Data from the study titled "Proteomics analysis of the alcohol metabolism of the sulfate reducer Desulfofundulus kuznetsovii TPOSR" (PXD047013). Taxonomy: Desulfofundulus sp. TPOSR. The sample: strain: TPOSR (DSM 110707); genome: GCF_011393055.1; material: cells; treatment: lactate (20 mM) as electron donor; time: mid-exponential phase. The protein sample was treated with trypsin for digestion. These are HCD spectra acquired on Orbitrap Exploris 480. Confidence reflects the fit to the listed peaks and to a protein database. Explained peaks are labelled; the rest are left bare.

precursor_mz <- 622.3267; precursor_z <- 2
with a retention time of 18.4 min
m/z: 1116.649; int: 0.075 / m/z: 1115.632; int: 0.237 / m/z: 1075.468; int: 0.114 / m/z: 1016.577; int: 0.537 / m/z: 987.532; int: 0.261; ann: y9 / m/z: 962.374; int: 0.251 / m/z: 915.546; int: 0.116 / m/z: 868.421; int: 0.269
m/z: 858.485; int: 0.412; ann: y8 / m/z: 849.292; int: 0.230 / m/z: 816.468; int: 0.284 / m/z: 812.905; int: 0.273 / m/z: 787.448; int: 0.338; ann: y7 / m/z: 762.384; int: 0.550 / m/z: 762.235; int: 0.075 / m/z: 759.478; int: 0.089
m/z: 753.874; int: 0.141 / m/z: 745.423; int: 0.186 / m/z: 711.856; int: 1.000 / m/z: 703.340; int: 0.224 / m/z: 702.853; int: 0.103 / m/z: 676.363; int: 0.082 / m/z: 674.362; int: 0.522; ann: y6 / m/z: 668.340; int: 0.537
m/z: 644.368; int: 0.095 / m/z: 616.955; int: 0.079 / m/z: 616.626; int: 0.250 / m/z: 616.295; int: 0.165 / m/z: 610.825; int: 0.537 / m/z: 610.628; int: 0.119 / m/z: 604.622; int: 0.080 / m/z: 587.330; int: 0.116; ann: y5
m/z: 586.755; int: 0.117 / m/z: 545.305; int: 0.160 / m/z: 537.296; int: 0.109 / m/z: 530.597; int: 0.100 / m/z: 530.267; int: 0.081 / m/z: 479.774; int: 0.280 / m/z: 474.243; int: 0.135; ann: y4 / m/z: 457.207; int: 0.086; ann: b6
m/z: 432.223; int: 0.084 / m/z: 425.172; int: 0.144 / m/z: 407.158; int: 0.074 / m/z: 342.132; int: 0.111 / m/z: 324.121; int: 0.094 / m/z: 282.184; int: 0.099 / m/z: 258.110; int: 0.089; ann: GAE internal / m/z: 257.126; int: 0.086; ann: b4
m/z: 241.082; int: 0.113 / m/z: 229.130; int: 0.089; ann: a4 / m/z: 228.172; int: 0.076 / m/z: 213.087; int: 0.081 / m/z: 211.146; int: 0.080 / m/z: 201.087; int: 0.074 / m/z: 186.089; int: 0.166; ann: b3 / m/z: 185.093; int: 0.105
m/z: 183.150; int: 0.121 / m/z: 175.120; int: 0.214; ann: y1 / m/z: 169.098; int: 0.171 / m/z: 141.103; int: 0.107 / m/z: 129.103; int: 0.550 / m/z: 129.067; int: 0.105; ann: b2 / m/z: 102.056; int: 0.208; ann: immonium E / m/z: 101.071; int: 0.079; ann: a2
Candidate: GAGAEALSINGQR
Probability: 99%
Next best: n/a
Modifications: none
Molecular formula: C50H86N18O19
Calculated mass: 1242.6317 Da
Matched intensity: 23%
Cleavages seen: 9 of 12
Precursor neutral mass: 1242.639 Da
Order not shown by the fragments: G1-A2, N10-Q12